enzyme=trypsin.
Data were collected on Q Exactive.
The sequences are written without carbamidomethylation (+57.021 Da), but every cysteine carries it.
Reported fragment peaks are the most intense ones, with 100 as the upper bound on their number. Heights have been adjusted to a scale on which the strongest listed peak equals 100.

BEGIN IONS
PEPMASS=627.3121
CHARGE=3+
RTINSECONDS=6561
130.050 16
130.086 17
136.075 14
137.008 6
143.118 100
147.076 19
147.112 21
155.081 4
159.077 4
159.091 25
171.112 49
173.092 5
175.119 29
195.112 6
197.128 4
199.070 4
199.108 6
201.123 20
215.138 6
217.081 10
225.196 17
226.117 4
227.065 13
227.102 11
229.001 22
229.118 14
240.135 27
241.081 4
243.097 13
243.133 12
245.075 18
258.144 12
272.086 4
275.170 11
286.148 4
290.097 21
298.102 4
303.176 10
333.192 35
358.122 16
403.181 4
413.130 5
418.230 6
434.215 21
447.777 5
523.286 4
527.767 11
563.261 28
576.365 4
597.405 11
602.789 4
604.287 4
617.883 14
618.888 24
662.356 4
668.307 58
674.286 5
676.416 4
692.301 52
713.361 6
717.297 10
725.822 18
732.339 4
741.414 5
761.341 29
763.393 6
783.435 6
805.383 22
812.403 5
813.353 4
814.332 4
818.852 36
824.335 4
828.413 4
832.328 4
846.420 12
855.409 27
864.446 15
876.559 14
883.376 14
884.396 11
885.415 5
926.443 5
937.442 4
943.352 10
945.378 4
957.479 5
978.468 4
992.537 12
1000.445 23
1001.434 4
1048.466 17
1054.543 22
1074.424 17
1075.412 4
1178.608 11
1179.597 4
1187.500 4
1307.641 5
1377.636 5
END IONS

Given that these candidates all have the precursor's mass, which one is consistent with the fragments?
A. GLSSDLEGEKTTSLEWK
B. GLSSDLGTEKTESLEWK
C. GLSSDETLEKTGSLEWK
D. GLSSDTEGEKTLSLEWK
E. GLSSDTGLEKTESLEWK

Answer: A, GLSSDLEGEKTTSLEWK. Matched fragment ions of the b and y series: 11 for A, 7 for B, 6 for C, 6 for D and 6 for E.

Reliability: 0.99
Explained peaks: 130.086 -> y1-NH3; 143.118 -> a2; 147.112 -> y1; 159.091 -> imm. W; 171.112 -> b2; 240.135 -> b3-H2O; 258.144 -> b3; 272.086 -> int. SSD-H2O; 290.097 -> int. SSD; 333.192 -> y2; 403.181 -> int. LSSD; 418.230 -> int. KTTS; 662.356 -> y5; 763.393 -> y6; 855.409 -> y15++; 864.446 -> y7; 992.537 -> y8; 1178.608 -> y10; 1307.641 -> y11